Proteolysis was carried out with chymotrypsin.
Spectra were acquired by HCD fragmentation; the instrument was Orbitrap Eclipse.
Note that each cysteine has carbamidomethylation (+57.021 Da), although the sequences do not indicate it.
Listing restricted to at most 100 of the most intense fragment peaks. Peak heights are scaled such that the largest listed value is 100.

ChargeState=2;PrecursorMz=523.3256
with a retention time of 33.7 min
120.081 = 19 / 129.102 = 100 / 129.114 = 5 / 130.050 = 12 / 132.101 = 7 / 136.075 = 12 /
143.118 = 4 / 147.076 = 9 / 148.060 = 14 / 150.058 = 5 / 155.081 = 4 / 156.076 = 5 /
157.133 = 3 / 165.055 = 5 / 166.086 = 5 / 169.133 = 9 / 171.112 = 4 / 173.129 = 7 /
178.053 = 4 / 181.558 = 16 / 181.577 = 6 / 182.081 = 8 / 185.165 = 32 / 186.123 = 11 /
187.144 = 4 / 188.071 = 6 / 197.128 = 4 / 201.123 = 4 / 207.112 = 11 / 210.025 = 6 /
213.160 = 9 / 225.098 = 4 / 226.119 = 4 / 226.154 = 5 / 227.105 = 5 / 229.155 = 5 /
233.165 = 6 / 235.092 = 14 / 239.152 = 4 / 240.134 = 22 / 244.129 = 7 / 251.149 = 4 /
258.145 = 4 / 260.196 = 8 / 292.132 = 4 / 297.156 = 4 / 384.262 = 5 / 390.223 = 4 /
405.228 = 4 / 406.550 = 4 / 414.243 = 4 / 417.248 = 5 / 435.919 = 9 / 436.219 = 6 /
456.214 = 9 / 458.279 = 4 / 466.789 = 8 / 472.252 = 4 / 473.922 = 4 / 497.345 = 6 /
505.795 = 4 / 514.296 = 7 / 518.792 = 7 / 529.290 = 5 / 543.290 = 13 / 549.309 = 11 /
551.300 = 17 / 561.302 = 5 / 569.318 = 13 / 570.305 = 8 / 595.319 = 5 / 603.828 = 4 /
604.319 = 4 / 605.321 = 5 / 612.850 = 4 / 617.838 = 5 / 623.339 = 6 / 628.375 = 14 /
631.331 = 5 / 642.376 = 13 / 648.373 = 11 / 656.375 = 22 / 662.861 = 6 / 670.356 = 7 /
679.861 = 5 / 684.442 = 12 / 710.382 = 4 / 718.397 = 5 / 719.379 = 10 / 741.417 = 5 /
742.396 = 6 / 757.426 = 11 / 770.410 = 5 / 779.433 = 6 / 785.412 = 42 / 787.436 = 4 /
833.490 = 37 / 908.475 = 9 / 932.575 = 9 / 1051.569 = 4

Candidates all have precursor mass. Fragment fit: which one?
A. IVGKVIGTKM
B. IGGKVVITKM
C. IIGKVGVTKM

The answer is A. The number of matched b and y ions is 10 for A, 4 for B and 3 for C.

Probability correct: 0.99
Assignments: 833.490 -> y8; 185.165 -> a2; 549.309 -> y5; 648.373 -> y6; 213.160 -> b2; 932.575 -> y9; 466.789 -> y9(2+); 436.219 -> y4; 497.345 -> b5; 417.248 -> y8(2+); 150.058 -> y1; 458.279 -> y9-17(2+)